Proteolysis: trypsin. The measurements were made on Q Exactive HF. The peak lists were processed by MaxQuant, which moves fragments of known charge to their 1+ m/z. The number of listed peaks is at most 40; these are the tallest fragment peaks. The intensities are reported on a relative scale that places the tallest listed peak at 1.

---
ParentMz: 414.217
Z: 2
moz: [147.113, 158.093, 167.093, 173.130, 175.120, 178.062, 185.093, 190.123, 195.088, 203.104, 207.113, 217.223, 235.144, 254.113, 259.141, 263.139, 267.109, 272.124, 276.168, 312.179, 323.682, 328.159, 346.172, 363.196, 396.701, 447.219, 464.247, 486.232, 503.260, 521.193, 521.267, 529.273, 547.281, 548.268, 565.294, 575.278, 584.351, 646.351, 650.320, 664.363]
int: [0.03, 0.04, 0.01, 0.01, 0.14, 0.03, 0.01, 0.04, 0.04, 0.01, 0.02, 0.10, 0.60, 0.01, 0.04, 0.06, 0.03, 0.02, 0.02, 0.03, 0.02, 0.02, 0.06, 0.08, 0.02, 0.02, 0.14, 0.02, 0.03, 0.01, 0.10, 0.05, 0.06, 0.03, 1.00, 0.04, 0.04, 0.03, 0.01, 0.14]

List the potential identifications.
{"YVTTSTR": "almost certain"}

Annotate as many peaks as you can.
y1-17 = 158.093, y1 = 175.120, internal TT-18 = 185.093, internal TT = 203.104, a2 = 235.144, y2-17 = 259.141, b2 = 263.139, y2 = 276.168, y6-18^2 = 323.682, b3-18 = 346.172, y3 = 363.196, b4-18 = 447.219, y4 = 464.247, y5-18 = 547.281, y5-17 = 548.268, y5 = 565.294, y6-18 = 646.351, y6 = 664.363

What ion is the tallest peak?
The signal at m/z 565.294 is annotated y5: the last 5 residues (TTSTR), charge 1+.